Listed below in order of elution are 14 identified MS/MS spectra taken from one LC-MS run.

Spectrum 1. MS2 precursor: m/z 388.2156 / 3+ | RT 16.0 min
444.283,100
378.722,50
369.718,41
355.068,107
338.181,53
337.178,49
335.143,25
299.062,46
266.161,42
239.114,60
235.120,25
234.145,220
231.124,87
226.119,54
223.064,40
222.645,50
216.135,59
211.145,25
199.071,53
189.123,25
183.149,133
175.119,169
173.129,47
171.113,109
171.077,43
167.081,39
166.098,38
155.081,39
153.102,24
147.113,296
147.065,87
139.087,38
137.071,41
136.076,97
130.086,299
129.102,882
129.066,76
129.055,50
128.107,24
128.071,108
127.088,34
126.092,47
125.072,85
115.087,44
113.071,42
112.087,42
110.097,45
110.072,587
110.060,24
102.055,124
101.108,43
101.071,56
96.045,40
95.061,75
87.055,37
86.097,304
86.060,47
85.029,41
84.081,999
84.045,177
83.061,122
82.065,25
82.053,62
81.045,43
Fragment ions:
| m/z | ion |
|---|---|
| 147.113 | y1 +K |
| 234.145 | y2 +S |
| 444.283 | y4 +PI |
| 222.645 | y4^2 |
| 129.102 | y1-H2O |
| 130.086 | y1-NH3 |
| 216.135 | y2-H2O |
| 199.071 | b2-NH3 |
| 335.143 | b3-H2O |
| 84.081 | K-NH3 immonium |
| 86.097 | L/I immonium |
| 87.055 | N immonium |
| 101.108 | K immonium |
| 110.072 | H immonium |
ID: TNHKHTPISK [90%]
Modified residues: none; Formula: C50H83N17O15; Backbone bonds with an ion: 3 of 9

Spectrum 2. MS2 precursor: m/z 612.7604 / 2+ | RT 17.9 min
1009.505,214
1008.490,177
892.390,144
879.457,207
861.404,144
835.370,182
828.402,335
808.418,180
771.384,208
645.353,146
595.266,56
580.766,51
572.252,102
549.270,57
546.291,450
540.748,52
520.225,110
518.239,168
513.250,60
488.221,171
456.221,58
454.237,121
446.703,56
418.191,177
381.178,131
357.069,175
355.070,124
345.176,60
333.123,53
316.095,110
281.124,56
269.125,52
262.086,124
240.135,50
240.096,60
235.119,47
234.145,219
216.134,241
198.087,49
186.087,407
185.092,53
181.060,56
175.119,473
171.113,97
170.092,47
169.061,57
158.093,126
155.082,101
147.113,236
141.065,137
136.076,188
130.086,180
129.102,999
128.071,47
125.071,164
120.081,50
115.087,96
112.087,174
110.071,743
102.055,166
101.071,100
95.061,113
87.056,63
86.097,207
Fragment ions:
| m/z | ion |
|---|---|
| 147.113 | y1 +K |
| 234.145 | y2 +S |
| 381.178 | y3 +M[+15.9949] |
| 518.239 | y4 +H |
| 835.370 | y7 +PGY |
| 418.191 | y7^2 |
| 892.390 | y8 +G |
| 446.703 | y8^2 |
| 520.225 | y9^2 +M[+15.9949] |
| 186.087 | b2 +AN |
| 333.123 | b3 +M[+15.9949] |
| 129.102 | y1-H2O |
| 130.086 | y1-NH3 |
| 216.134 | y2-H2O |
| 454.237 | y4-CH4SO |
| 828.402 | y8-CH4SO |
| 488.221 | y9-CH4SO^2 |
| 169.061 | b2-NH3 |
| 269.125 | b3-CH4SO |
| 316.095 | b3-NH3 |
| 158.093 | a2 |
| 87.056 | N immonium |
| 110.071 | H immonium |
| 136.076 | Y immonium |
ID: ANM[+15.9949]GPGYHM[+15.9949]SK [99%]
Modified residues: oxidation on M3 and oxidation on M9; Formula: C50H77N15O17S2; Backbone bonds with an ion: 7 of 10
Likely interfering peptide: SKEAYVPHHR/2 at m/z 612.32, with y1 175.119, b3 345.176, y4 546.291, y5 645.353, y6 808.418, y7 879.457

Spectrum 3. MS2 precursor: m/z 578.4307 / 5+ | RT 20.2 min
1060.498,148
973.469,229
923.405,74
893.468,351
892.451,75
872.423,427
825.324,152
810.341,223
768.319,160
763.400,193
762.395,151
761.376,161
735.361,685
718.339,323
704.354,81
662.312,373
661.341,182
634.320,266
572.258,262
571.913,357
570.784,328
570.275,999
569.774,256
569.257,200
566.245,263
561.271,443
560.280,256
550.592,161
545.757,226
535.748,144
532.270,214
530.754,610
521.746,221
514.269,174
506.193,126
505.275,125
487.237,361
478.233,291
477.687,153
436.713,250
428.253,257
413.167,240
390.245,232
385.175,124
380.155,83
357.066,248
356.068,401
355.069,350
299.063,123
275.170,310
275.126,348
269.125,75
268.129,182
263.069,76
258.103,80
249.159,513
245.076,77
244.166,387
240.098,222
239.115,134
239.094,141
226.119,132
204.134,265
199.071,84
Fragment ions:
| m/z | ion |
|---|---|
| 204.134 | y2 +GK |
| 275.170 | y3 +A |
| 532.270 | y5 +EQ |
| 718.339 | y7 +GE |
| 275.126 | b2 +HH |
| 566.245 | b4 +QY |
| 825.324 | b7 +GSD |
| 413.167 | b7^2 |
| 477.687 | b8^2 +E |
| 506.193 | b9^2 +G |
| 385.175 | b3-H2O |
ID: HHQYGSDEGEQDYHDDEQGEEQAGK [90%]
Modified residues: none; Formula: C117H162N36O51; Backbone bonds with an ion: 9 of 24

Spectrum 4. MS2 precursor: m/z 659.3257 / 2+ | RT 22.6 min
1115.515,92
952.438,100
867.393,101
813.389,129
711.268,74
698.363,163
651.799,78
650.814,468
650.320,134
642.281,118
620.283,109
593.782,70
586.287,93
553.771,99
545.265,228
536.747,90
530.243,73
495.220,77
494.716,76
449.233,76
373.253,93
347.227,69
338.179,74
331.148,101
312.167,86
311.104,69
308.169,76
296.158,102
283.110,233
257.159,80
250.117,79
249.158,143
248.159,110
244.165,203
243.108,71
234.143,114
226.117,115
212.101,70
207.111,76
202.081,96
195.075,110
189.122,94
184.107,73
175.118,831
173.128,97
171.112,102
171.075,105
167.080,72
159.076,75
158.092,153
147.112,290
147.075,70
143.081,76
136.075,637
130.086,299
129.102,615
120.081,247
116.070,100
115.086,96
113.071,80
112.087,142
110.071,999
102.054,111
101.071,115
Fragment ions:
| m/z | ion |
|---|---|
| 175.118 | y1 +R |
| 698.363 | y5 |
| 813.389 | y6 +D |
| 553.771 | y8^2 +HR |
| 212.101 | b2 +NP |
| 620.283 | b5 +HRD |
| 158.092 | y1-NH3 |
| 257.159 | y2-NH3 |
| 545.265 | y8-NH3^2 |
| 593.782 | y9-NH3^2 |
| 195.075 | b2-NH3 |
| 331.148 | b3-H2O |
| 184.107 | a2 |
| 650.320 | prec-H2O^2 |
| 650.814 | prec-NH3^2 |
| 110.071 | H immonium |
| 112.087 | R-NH3 immonium |
| 120.081 | F immonium |
| 136.075 | Y immonium |
ID: NPHRDFYNVR [90%]
Modified residues: none; Formula: C58H84N20O16; Backbone bonds with an ion: 4 of 9

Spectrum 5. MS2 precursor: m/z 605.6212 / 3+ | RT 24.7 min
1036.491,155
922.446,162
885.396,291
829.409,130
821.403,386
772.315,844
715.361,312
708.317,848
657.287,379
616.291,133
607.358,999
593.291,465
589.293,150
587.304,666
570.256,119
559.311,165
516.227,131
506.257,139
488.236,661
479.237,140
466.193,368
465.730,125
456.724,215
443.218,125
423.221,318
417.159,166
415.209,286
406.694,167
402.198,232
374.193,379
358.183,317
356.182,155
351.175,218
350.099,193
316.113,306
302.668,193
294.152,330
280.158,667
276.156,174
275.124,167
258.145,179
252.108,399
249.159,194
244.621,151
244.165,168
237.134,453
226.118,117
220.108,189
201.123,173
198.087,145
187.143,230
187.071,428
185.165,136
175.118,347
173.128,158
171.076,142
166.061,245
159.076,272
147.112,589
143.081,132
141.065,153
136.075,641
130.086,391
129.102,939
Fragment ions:
| m/z | ion |
|---|---|
| 147.112 | y1 +K |
| 276.156 | y2 +E |
| 423.221 | y3 +F |
| 570.256 | y4 +M[+15.9949] |
| 657.287 | y5 +S |
| 772.315 | y6 +D |
| 885.396 | y7 +I |
| 237.134 | b2 +VH |
| 374.193 | b3 +H |
| 488.236 | b4 +N |
| 244.621 | b4^2 |
| 587.304 | b5 +V |
| 294.152 | b5^2 |
| 715.361 | b6 +Q |
| 358.183 | b6^2 |
| 829.409 | b7 +N |
| 415.209 | b7^2 |
| 465.730 | b8^2 +T |
| 129.102 | y1-H2O |
| 130.086 | y1-NH3 |
| 258.145 | y2-H2O |
| 506.257 | y4-CH4SO |
| 593.291 | y5-CH4SO |
| 708.317 | y6-CH4SO |
| 821.403 | y7-CH4SO |
| 922.446 | y8-CH4SO |
| 1036.491 | y9-CH4SO |
| 356.182 | b3-H2O |
| 406.694 | b7-NH3^2 |
| 456.724 | b8-H2O^2 |
| 559.311 | a5 |
| 350.099 | int. DSM[+15.9949] |
| 351.175 | int. HNV |
| 479.237 | int. HNVQ |
ID: VHHNVQNTIDSM[+15.9949]FEK [99%]
Modified residues: oxidation on M12; Formula: C77H119N23O26S; Backbone bonds with an ion: 13 of 14

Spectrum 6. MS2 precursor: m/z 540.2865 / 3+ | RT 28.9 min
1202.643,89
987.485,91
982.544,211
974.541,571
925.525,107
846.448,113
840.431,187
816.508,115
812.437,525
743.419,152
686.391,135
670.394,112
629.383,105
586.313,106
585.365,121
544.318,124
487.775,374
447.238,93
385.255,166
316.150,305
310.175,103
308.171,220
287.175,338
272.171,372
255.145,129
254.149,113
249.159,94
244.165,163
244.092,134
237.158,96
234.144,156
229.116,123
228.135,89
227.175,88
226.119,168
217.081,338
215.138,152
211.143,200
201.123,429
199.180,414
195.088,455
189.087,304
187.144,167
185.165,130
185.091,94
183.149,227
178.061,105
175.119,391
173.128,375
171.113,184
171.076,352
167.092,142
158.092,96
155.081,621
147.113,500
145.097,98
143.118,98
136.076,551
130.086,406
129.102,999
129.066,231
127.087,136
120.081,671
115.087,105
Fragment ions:
| m/z | ion |
|---|---|
| 147.113 | y1 +K |
| 234.144 | y2 +S |
| 974.541 | y8 |
| 487.775 | y8^2 |
| 544.318 | y9^2 +I |
| 1202.643 | y10 +D |
| 217.081 | b2 +TD |
| 129.102 | y1-H2O |
| 130.086 | y1-NH3 |
| 189.087 | a2 |
| 316.150 | int. DSI |
| 136.076 | Y immonium |
ID: TDSIDIPVRQPYSK [90%]
Modified residues: none; Formula: C71H115N19O24; Backbone bonds with an ion: 6 of 13

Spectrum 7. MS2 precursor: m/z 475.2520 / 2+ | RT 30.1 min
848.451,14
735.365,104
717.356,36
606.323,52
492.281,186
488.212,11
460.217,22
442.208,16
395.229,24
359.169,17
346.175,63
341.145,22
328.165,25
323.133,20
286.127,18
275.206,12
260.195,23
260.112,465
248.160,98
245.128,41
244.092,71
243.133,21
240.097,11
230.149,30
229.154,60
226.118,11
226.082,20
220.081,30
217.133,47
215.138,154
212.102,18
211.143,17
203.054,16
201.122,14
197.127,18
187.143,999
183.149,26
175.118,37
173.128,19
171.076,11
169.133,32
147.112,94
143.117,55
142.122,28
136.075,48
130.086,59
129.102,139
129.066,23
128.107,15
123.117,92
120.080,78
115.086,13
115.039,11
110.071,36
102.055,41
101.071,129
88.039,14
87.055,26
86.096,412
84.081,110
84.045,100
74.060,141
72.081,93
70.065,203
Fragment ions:
| m/z | ion |
|---|---|
| 147.112 | y1 +K |
| 248.160 | y2 +T |
| 395.229 | y3 +F |
| 492.281 | y4 +P |
| 606.323 | y5 +N |
| 735.365 | y6 +E |
| 848.451 | y7 +L |
| 215.138 | b2 +TL |
| 129.102 | y1-H2O |
| 130.086 | y1-NH3 |
| 230.149 | y2-H2O |
| 717.356 | y6-H2O |
| 197.127 | b2-H2O |
| 74.060 | a1 |
| 187.143 | a2 |
| 212.102 | int. NP |
| 217.133 | int. PF-CO |
| 226.082 | int. EN-H2O |
| 243.133 | int. LE |
| 244.092 | int. EN |
| 245.128 | int. PF |
| 323.133 | int. ENP-H2O |
| 328.165 | int. PFT-H2O |
| 341.145 | int. ENP |
| 346.175 | int. PFT |
| 359.169 | int. NPF |
| 460.217 | int. NPFT |
| 488.212 | int. ENPF |
| 70.065 | P immonium |
| 84.045 | E-H2O immonium |
| 84.081 | K-NH3 immonium |
| 86.096 | L/I immonium |
| 87.055 | N immonium |
| 102.055 | E immonium |
| 120.080 | F immonium |
ID: TLENPFTK [99%]
Modified residues: none; Formula: C43H68N10O14; Backbone bonds with an ion: 7 of 7

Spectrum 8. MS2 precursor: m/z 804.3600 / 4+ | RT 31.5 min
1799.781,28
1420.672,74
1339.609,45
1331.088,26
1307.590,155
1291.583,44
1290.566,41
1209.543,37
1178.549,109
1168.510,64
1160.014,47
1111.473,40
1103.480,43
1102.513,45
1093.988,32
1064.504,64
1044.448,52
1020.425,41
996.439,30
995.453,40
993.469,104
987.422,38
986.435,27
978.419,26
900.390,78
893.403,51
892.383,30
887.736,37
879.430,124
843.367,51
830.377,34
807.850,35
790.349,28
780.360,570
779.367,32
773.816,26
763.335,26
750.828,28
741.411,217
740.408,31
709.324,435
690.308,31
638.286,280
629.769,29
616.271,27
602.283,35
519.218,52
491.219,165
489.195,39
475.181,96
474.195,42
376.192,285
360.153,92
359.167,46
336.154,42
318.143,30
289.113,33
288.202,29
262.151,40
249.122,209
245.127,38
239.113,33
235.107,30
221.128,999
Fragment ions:
| m/z | ion |
|---|---|
| 262.151 | y2 +SR |
| 376.192 | y3 +N |
| 491.219 | y4 +D |
| 638.286 | y5 +F |
| 709.324 | y6 +A |
| 780.360 | y7 +A |
| 879.430 | y8 +V |
| 993.469 | y9 +N |
| 1064.504 | y10 +A |
| 1178.549 | y11 +N |
| 1307.590 | y12 +E |
| 1420.672 | y13 +L |
| 779.367 | y14^2 +H |
| 1102.513 | y20^2 |
| 1339.609 | y24^2 |
| 893.403 | y24^3 |
| 249.122 | b2 +TF |
| 336.154 | b3 +S |
| 1111.473 | b20^2 |
| 1168.510 | b21^2 +N |
| 245.127 | y2-NH3 |
| 359.167 | y3-NH3 |
| 474.195 | y4-NH3 |
| 1290.566 | y12-NH3 |
| 986.435 | y18-NH3^2 |
| 1331.088 | y24-NH3^2 |
| 318.143 | b3-H2O |
| 519.218 | b5-H2O |
| 616.271 | b6-H2O |
| 763.335 | b7-H2O |
| 221.128 | a2 |
| 235.107 | int. FS |
| 239.113 | int. TH |
| 289.113 | int. SSN |
| 360.153 | int. PFD |
| 475.181 | int. PFDD |
| 690.308 | int. PFDDSK |
ID: TFSSNPFDDSKNTDTHLENANVAAFDNSR [99%]
Modified residues: none; Formula: C135H200N40O52; Backbone bonds with an ion: 17 of 28

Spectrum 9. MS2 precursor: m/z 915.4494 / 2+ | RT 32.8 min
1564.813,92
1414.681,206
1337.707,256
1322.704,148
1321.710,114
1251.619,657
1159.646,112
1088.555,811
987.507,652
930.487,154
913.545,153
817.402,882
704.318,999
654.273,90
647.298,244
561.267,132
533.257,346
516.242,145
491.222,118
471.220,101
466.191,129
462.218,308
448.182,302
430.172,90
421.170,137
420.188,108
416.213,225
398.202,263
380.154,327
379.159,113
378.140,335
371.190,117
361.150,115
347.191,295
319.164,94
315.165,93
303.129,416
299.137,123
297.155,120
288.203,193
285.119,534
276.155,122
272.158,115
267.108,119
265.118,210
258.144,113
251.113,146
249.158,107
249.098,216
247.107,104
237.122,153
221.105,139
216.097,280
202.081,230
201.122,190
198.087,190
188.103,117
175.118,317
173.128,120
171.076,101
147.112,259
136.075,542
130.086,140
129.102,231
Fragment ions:
| m/z | ion |
|---|---|
| 147.112 | y1 +K |
| 276.155 | y2 +E |
| 347.191 | y3 +A |
| 462.218 | y4 +D |
| 533.257 | y5 +A |
| 647.298 | y6 +N |
| 704.318 | y7 +G |
| 817.402 | y8 +L |
| 930.487 | y9 +I |
| 987.507 | y10 +G |
| 1088.555 | y11 +T |
| 1251.619 | y12 +Y |
| 1414.681 | y13 +Y |
| 201.122 | b2 +IS |
| 315.165 | b3 +N |
| 416.213 | b4 +T |
| 129.102 | y1-H2O |
| 130.086 | y1-NH3 |
| 258.144 | y2-H2O |
| 297.155 | b3-H2O |
| 398.202 | b4-H2O |
| 561.267 | b5-H2O |
| 173.128 | a2 |
| 188.103 | int. NT-CO |
| 198.087 | int. NT-H2O |
| 202.081 | int. SN |
| 216.097 | int. NT |
| 237.122 | int. TY-CO |
| 247.107 | int. TY-H2O |
| 265.118 | int. TY |
| 272.158 | int. TGI |
| 285.119 | int. SNT-H2O |
| 303.129 | int. SNT |
| 361.150 | int. NTY-H2O |
| 379.159 | int. NTY |
| 466.191 | int. SNTY |
| 136.075 | Y immonium |
ID: ISNTYYTGILGNADAEK [99%]
Modified residues: none; Formula: C80H124N20O29; Backbone bonds with an ion: 15 of 16

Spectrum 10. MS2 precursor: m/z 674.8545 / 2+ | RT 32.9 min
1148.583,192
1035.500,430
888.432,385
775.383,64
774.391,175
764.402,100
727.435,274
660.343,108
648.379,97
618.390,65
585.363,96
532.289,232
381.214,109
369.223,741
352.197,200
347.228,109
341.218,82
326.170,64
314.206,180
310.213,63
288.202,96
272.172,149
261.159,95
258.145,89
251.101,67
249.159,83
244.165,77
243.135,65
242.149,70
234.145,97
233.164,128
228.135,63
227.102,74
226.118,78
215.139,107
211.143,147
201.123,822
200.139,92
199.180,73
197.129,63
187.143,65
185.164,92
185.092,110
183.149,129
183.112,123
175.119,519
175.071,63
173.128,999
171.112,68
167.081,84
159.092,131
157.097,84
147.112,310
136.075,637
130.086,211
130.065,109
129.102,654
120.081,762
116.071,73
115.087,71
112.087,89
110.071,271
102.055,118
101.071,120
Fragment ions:
| m/z | ion |
|---|---|
| 175.119 | y1 +R |
| 272.172 | y2 +P |
| 369.223 | y3 +P |
| 532.289 | y4 +Y |
| 660.343 | y5 +Q |
| 774.391 | y6 +N |
| 888.432 | y7 +N |
| 1035.500 | y8 +F |
| 1148.583 | y9 +L |
| 201.123 | b2 +SL |
| 314.206 | b3 +L |
| 352.197 | y3-NH3 |
| 183.112 | b2-H2O |
| 173.128 | a2 |
| 233.164 | int. LF-CO |
| 261.159 | int. LF |
| 101.071 | Q immonium |
| 112.087 | R-NH3 immonium |
| 120.081 | F immonium |
| 136.075 | Y immonium |
ID: SLLFNNQYPPR [99%]
Modified residues: none; Formula: C62H93N17O17; Backbone bonds with an ion: 9 of 10

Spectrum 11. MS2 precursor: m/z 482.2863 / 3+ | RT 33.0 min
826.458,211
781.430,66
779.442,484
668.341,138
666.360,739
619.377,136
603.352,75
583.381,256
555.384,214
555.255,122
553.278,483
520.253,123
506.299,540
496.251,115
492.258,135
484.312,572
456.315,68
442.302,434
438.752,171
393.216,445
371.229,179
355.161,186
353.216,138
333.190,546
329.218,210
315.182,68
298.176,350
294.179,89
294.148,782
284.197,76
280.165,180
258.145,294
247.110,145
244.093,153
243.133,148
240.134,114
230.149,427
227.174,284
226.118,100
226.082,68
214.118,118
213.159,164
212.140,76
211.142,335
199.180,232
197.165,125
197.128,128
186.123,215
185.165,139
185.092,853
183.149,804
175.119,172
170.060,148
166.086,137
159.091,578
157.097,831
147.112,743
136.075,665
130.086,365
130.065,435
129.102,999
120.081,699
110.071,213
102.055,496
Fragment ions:
| m/z | ion |
|---|---|
| 147.112 | y1 +K |
| 294.148 | y2 +M[+15.9949] |
| 393.216 | y3 +V |
| 506.299 | y4 +L |
| 258.145 | b2 +KE |
| 371.229 | b3 +L |
| 484.312 | b4 +I |
| 583.381 | b5 +V |
| 826.458 | b7 +NE |
| 129.102 | y1-H2O |
| 130.086 | y1-NH3 |
| 329.218 | y3-CH4SO |
| 442.302 | y4-CH4SO |
| 240.134 | b2-H2O |
| 353.216 | b3-H2O |
| 230.149 | a2 |
| 456.315 | a4 |
| 555.384 | a5 |
| 102.055 | E immonium |
ID: KELIVNEILVM[+15.9949]K [99%]
Modified residues: oxidation on M11; Formula: C65H117N15O19S; Backbone bonds with an ion: 9 of 11
Likely interfering peptide: SPILGYWK/2 at m/z 482.27, with b2 185.092, b3 298.176, y2 333.190, y3 496.251, y4 553.278, y5 666.360, y6 779.442

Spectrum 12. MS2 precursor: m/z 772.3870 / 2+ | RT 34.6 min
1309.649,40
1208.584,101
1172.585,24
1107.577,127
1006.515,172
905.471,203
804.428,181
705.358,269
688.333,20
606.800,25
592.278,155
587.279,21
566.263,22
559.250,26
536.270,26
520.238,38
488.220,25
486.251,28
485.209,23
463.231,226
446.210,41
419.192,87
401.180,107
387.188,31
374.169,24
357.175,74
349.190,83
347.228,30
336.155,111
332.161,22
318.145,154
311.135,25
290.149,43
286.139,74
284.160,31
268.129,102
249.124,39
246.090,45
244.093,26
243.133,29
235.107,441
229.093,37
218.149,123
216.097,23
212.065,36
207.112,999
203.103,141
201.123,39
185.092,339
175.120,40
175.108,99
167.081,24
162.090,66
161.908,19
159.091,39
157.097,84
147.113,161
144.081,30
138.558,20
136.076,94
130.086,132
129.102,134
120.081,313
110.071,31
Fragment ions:
| m/z | ion |
|---|---|
| 147.113 | y1 +K |
| 218.149 | y2 +A |
| 349.190 | y3 +M |
| 463.231 | y4 +N |
| 592.278 | y5 +E |
| 705.358 | y6 +L |
| 804.428 | y7 +V |
| 905.471 | y8 +T |
| 1006.515 | y9 +T |
| 1107.577 | y10 +T |
| 1309.649 | y12 +TT |
| 235.107 | b2 +SF |
| 336.155 | b3 +T |
| 129.102 | y1-H2O |
| 130.086 | y1-NH3 |
| 201.123 | y2-NH3 |
| 332.161 | y3-NH3 |
| 446.210 | y4-NH3 |
| 688.333 | y6-NH3 |
| 318.145 | b3-H2O |
| 419.192 | b4-H2O |
| 520.238 | b5-H2O |
| 207.112 | a2 |
| 175.108 | int. TT-CO |
| 185.092 | int. TT-H2O |
| 203.103 | int. TT |
| 216.097 | int. EN-CO |
| 243.133 | int. LE |
| 244.093 | int. EN |
| 246.090 | int. NM |
| 249.124 | int. FT |
| 357.175 | int. LEN |
| 488.220 | int. LENM |
| 120.081 | F immonium |
ID: SFTTTTTVLENMAK [99%]
Modified residues: none; Formula: C66H110N16O24S; Backbone bonds with an ion: 12 of 13

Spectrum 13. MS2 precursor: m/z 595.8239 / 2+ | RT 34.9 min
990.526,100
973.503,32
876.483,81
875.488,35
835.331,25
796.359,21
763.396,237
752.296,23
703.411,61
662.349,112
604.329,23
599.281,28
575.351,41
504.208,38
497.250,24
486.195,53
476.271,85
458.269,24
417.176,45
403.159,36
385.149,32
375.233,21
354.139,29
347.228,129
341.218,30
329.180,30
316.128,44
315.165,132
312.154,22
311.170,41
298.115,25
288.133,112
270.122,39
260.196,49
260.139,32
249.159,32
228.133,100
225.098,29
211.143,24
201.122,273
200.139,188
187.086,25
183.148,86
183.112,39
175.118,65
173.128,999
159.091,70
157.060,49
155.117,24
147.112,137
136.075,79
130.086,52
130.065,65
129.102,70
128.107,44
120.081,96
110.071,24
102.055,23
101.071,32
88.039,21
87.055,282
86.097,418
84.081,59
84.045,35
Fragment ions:
| m/z | ion |
|---|---|
| 147.112 | y1 +K |
| 260.196 | y2 +I |
| 347.228 | y3 +S |
| 476.271 | y4 +E |
| 662.349 | y5 +W |
| 763.396 | y6 +T |
| 876.483 | y7 +I |
| 990.526 | y8 +N |
| 201.122 | b2 +SL |
| 315.165 | b3 +N |
| 129.102 | y1-H2O |
| 130.086 | y1-NH3 |
| 973.503 | y8-NH3 |
| 183.112 | b2-H2O |
| 173.128 | a2 |
| 200.139 | int. LN-CO |
| 228.133 | int. LN |
| 260.139 | int. TW-CO |
| 270.122 | int. TW-H2O |
| 288.133 | int. TW |
| 311.170 | int. NIT-H2O |
| 316.128 | int. WE |
| 329.180 | int. NIT |
| 341.218 | int. LNI |
| 385.149 | int. WES-H2O |
| 403.159 | int. WES |
| 417.176 | int. TWE |
| 504.208 | int. TWES |
| 84.045 | E-H2O immonium |
| 84.081 | K-NH3 immonium |
| 86.097 | L/I immonium |
| 87.055 | N immonium |
| 102.055 | E immonium |
| 159.091 | W immonium |
ID: SLNITWESIK [99%]
Modified residues: none; Formula: C54H87N13O17; Backbone bonds with an ion: 8 of 9
Likely interfering peptide: SHEIYSGTPIQSISLR/3 at m/z 596.65, with y1 175.118, b2 225.098, b3 354.139, y3 375.233, y5 575.351, y6 703.411

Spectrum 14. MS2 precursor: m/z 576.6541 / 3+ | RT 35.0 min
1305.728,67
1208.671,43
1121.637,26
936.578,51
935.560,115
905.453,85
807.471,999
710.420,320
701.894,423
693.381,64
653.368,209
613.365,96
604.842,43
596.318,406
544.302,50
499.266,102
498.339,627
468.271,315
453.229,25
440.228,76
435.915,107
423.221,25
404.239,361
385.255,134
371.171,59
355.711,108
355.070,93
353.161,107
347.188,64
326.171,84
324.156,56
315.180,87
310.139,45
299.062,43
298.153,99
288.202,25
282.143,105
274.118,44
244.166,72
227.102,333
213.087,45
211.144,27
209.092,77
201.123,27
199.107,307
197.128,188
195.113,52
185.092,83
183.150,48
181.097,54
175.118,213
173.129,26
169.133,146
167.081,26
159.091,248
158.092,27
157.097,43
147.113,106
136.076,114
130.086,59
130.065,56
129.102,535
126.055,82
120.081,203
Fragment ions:
| m/z | ion |
|---|---|
| 175.118 | y1 +R |
| 288.202 | y2 +I |
| 385.255 | y3 +P |
| 498.339 | y4 +L |
| 613.365 | y5 +D |
| 710.420 | y6 +P |
| 355.711 | y6^2 |
| 807.471 | y7 +P |
| 404.239 | y7^2 |
| 935.560 | y8 +K |
| 1121.637 | y9 +W |
| 1208.671 | y10 +S |
| 604.842 | y10^2 |
| 1305.728 | y11 +P |
| 653.368 | y11^2 |
| 701.894 | y12^2 +P |
| 197.128 | b2 +VP |
| 326.171 | b3 +E |
| 423.221 | b4 +P |
| 158.092 | y1-NH3 |
| 169.133 | a2 |
| 157.097 | int. PS-CO |
| 167.081 | int. PS-H2O |
| 183.150 | int. LP-CO |
| 185.092 | int. PS |
| 195.113 | int. PP |
| 199.107 | int. PE-CO |
| 209.092 | int. PE-H2O |
| 211.144 | int. LP |
| 213.087 | int. PD |
| 227.102 | int. PE |
| 274.118 | int. SW |
| 282.143 | int. PPS |
| 310.139 | int. PPD |
| 315.180 | int. WK |
| 324.156 | int. PEP |
| 353.161 | int. PSW-H2O |
| 371.171 | int. PSW |
| 499.266 | int. PSWK |
| 596.318 | int. PPSWK |
| 159.091 | W immonium |
ID: VPEPPSWKPPDLPIR [99%]
Modified residues: none; Formula: C82H126N20O21; Backbone bonds with an ion: 13 of 14

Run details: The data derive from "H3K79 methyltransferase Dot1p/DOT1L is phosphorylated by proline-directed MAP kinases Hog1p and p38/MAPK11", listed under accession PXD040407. Species sampled: Saccharomyces cerevisiae. Recorded for this sample: material: purified Dot1p protein (gel band). Protease used: trypsin. Which instrument? Q Exactive HF.